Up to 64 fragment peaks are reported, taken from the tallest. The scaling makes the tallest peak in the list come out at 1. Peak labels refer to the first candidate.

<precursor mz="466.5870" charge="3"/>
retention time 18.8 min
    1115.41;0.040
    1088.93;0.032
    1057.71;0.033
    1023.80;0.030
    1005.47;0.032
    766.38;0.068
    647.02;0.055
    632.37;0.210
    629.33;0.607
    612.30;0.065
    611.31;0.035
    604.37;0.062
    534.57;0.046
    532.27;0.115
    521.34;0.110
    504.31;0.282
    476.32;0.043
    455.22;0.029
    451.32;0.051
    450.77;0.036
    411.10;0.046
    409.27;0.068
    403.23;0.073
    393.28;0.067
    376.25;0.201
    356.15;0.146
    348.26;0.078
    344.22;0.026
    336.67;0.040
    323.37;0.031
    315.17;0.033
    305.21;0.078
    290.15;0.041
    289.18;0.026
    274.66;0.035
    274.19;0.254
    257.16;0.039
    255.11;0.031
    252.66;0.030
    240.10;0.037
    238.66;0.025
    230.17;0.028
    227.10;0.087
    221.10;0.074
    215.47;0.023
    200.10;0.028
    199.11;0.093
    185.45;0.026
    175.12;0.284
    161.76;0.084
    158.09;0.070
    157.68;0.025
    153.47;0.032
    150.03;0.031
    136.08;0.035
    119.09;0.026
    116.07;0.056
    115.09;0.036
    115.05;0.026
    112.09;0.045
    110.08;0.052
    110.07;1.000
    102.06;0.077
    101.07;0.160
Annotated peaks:
m/z 101.07: imm. Q
m/z 102.06: imm. E
m/z 110.07: imm. H
m/z 112.09: imm. R-NH3
m/z 158.09: y1-NH3+
m/z 175.12: y1+
m/z 199.11: int(PE-CO)
m/z 227.10: int(PE)
m/z 257.16: y2-NH3+
m/z 274.19: y2+
m/z 305.21: whole tag
m/z 315.17: y5++
m/z 348.26: a1+
m/z 356.15: int(PEE)
m/z 376.25: b1+
m/z 403.23: y3+
m/z 476.32: a2+
m/z 504.31: b2+
m/z 532.27: y4+
m/z 604.37: a3+
m/z 611.31: y5-H2O+
m/z 612.30: y5-NH3+
m/z 629.33: y5+
m/z 632.37: b3+
m/z 766.38: y6+
m/z 1005.47: y8-NH3+
Sequence: [TMTpro]-AQQHPEEVR
Match confidence: almost certain
Formula: C53[13C]7H97N17[15N]2O19
Calculated monoisotopic mass: 1396.7384 Da
Intensity explained: 73%
Bonds covered: 8 of 8
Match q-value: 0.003
Protein match: Dipeptidyl peptidase 3 (DPP3, Q9NY33)
Cleavage: one end was not made by the enzyme

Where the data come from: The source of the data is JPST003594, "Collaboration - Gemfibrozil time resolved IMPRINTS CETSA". This sample is of Homo sapiens origin. Sample conditions: strain: PC3; fraction: 18. Cleaved with trypsin. The instrument in this experiment was Q Exactive; ions were fragmented by HCD.